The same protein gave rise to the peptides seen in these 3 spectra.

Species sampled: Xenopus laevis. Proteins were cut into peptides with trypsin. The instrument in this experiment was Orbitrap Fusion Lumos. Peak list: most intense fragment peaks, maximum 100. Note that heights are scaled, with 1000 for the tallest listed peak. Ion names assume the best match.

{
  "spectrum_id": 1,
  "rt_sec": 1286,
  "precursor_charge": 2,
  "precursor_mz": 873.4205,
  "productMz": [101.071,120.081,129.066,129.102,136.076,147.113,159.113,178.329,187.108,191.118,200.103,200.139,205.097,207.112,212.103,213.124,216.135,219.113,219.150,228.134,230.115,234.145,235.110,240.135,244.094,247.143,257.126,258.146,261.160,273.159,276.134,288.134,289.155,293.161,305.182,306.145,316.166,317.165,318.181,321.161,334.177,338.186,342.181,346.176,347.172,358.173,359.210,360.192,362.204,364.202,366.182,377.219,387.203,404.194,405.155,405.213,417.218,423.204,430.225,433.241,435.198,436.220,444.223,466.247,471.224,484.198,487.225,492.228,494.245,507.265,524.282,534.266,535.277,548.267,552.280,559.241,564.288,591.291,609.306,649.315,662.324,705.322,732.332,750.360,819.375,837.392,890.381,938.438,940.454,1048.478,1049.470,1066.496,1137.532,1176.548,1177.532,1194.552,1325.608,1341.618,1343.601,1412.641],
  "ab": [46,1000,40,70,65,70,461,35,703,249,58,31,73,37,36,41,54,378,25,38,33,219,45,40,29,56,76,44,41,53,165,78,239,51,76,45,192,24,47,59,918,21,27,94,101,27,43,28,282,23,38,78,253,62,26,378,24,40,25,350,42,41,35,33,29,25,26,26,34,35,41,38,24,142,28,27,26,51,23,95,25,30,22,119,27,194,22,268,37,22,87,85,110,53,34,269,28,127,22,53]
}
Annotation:
- y1+ +K, 147.113
- y2+ +S, 234.145
- y3+ +A, 305.182
- y4+ +G, 362.204
- y5+ +A, 433.241
- y6+ +D, 548.267
- y7+ +T, 649.315
- y8+ +T, 750.360
- y9+ +S, 837.392
- y10+ +T, 938.438
- y11+ +Q, 1066.496
- y12+ +A, 1137.532
- y13+ +G, 1194.552
- y14+ +F, 1341.618
- y15+ +A, 1412.641
- b2+ +SV, 187.108
- b3+ +F, 334.177
- b4+ +A, 405.213
- b5+ +F, 552.280
- b6+ +G, 609.306
- y1-H2O+, 129.102
- y2-H2O+, 216.135
- y9-H2O+, 819.375
- y11-H2O+, 1048.478
- y11-NH3+, 1049.470
- y13-H2O+, 1176.548
- y13-NH3+, 1177.532
- b3-H2O+, 316.166
- b4-H2O+, 387.203
- b5-H2O+, 534.266
- b6-H2O+, 591.291
- b7-H2O+, 662.324
- a2+, 159.113
- a4+, 377.219
- a5+, 524.282
- internal GA, 129.066
- internal FA-CO, 191.118
- internal AQ, 200.103
- internal FG, 205.097
- internal QT-H2O, 212.103
- internal FA, 219.113
- internal VF-CO, 219.150
- internal QT, 230.115
- internal DAG, 244.094
- internal VF, 247.143
- internal GAQ, 257.126
- internal AFG, 276.134
- internal VFA, 318.181
- internal AFGA, 347.172
- internal GAQT, 358.173
- internal FAF, 366.182
- internal FGAQ, 404.194
- internal FAFG, 423.204
- immonium Q, 101.071
- immonium F, 120.081
Sequence: SVFAFGAQTSTTDAGASK
Estimated confidence: 99%
Also possible: none

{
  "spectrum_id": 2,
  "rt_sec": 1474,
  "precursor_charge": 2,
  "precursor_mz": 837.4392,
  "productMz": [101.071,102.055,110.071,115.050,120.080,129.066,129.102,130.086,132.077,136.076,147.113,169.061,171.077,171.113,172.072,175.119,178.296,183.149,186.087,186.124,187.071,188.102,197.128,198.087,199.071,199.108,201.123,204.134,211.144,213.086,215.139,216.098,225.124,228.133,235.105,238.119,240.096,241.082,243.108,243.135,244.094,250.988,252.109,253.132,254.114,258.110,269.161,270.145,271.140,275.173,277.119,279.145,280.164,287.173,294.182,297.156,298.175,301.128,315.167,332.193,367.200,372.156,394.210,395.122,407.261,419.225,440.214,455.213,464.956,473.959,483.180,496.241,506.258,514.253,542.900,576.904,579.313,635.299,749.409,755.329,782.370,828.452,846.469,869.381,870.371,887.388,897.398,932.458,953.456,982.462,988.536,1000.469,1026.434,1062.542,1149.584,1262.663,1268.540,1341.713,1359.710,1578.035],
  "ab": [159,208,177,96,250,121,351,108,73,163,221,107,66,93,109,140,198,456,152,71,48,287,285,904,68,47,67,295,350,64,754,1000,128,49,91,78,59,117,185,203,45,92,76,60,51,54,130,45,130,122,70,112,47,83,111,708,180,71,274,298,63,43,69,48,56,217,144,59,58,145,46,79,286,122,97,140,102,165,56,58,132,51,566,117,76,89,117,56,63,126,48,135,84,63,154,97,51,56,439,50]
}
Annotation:
- y1+ +K, 147.113
- y2+ +F, 294.182
- y3+ +L, 407.261
- y5+ +GD, 579.313
- y7+ +GL, 749.409
- y8+ +P, 846.469
- y10+ +SE, 1062.542
- y11+ +S, 1149.584
- y12+ +L, 1262.663
- y13+ +P, 1359.710
- b2+ +NT, 216.098
- b3+ +V, 315.167
- y1-H2O+, 129.102
- y1-NH3+, 130.086
- y13-H2O+, 1341.713
- b2-H2O+, 198.087
- b2-NH3+, 199.071
- b3-H2O+, 297.156
- b4-H2O+, 394.210
- a2+, 188.102
- a3+, 287.173
- internal GLG, 228.133
- internal TVP-H2O, 280.164
- internal TVP, 298.175
- internal PGLGD, 440.214
- internal PLSSE, 514.253
- immonium E, 102.055
- immonium F, 120.080
Sequence: NTVPLSSEPGLGDLFK
Estimated confidence: 99%
Also possible: none
Probable co-eluting peptide: EIETYHNLLEGGQEDFESSGAGK, charge 3, m/z 837.38; its peaks: y2+ 204.134, b2+ 243.135, y3+ 275.173, y4+ 332.193, y5+ 419.225, y6+ 506.258, y7+ 635.299, y8+ 782.370, b7+ 887.388, y9+ 897.398, b8+ 1000.469, y10+ 1026.434, y13+ 1268.540

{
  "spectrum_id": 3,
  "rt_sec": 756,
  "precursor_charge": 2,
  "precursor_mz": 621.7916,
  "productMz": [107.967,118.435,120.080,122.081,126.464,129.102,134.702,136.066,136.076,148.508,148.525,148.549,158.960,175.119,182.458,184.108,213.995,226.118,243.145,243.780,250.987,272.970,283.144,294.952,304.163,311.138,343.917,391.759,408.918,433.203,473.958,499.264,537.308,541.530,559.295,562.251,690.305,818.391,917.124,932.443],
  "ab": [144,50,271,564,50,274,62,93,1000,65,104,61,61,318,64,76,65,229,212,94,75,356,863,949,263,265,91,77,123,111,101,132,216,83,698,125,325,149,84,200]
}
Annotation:
- y1+ +R, 175.119
- y2+ +E, 304.163
- y3+ +E, 433.203
- y4+ +E, 562.251
- y5+ +Q, 690.305
- y6+ +K, 818.391
- y7+ +N, 932.443
- b2+ +YF, 311.138
- a2+, 283.144
- internal NK, 243.145
- immonium F, 120.080
- immonium Y, 136.076
Sequence: YFNKQEEER
Estimated confidence: 99%
Also possible: none

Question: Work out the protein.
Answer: Nuclear pore complex protein Nup153 (nup153.S, A0A1L8FSD4).